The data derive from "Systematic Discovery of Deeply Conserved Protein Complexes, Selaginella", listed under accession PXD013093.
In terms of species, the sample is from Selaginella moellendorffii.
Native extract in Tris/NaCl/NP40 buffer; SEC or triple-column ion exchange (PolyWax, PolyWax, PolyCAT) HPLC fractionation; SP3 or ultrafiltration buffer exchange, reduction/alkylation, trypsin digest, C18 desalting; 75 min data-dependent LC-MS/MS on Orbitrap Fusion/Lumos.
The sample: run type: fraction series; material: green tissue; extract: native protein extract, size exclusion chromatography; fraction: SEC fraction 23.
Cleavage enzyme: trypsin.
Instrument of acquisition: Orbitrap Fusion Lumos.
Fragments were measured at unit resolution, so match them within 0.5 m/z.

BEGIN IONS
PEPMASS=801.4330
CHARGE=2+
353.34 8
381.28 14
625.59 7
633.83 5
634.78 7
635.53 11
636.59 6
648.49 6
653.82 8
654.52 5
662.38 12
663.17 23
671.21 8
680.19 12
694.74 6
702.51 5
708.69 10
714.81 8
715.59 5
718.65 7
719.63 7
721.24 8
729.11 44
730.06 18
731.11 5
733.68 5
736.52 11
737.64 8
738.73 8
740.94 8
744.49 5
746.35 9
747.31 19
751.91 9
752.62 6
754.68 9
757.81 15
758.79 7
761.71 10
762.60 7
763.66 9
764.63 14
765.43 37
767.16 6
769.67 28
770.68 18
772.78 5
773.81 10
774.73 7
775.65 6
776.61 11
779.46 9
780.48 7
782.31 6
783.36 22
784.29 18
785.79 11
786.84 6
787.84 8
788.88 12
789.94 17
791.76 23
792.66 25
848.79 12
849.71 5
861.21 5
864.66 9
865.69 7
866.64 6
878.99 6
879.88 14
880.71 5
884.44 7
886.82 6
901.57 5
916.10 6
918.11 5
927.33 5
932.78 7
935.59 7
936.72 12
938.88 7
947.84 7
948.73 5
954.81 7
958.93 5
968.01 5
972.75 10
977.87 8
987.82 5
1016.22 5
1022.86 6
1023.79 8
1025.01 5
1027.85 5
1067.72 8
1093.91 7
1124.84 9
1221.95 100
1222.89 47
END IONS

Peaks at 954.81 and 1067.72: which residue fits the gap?
Gap 112.91: leucine or isoleucine (L/I), residue mass 113.08.

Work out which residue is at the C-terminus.
It is lysine (K).

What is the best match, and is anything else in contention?
VSGHPFESILTSLSK, 0.99

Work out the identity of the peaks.
- 1221.95: y11
- 1222.89: y11 isotope
- 792.66: p-H2O 2+
- 381.28: b4
- 848.79: y8
- 936.72: b9-H2O
- 680.19: y12 2+
- 736.52: b7-H2O
- 761.71: y7
- 708.69: y13 2+
- 754.68: b7
- 1124.84: y10
- 353.34: a4
- 1067.72: b10
- 977.87: y9
- 954.81: b9
- 625.59: b6
- 648.49: y6
- 849.71: y8 isotope

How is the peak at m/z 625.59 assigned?
Ion: b6. m/z: 625.59. Corresponds to the first 6 residues (VSGHPF), charge 1+.

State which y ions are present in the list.
y6, y7, y8, y9, y10, y11, y12 and y13.

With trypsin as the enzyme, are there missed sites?
There are none.

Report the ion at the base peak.
mz=1221.95; ion=y11; description=the last 11 residues (PFESILTSLSK), charge 1+